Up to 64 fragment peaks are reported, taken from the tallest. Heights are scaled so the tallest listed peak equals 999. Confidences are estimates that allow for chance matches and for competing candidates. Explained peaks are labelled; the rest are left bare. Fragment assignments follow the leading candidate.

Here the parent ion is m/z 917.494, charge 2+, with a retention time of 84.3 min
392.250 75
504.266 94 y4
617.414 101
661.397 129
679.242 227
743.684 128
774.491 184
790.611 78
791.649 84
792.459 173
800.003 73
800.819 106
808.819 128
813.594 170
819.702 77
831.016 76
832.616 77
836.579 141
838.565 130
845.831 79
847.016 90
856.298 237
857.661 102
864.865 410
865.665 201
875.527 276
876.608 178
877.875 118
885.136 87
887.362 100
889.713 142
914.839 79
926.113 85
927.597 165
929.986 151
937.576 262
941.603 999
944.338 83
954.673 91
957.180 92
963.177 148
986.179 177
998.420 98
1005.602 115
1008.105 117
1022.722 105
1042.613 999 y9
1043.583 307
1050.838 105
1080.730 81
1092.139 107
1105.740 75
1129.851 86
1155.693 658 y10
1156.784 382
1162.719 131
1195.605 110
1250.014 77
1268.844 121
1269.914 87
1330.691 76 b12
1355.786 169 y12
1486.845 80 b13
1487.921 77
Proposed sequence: SPMYSIITPNILRLES
Confidence: 90%
Competing matches: -
Modifications: none
Elemental formula: C82H136N20O25S
Monoisotopic mass: 1832.9706 Da
Intensity explained: 19%
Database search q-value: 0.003
Protein's organism: Homo sapiens
Neutral mass: 1832.973 Da

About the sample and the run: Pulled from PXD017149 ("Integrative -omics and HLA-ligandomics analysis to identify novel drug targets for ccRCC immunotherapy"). In terms of species, the sample is from Homo sapiens. Experimental condition: material: tumor tissue; clinical group: clear cell renal cell carcinoma; extract: HLA class II peptides (Tü39 and L243 immunoprecipitation). Peptides analyzed as is, no protease digest. Fragmentation by CID; spectra measured on LTQ Orbitrap.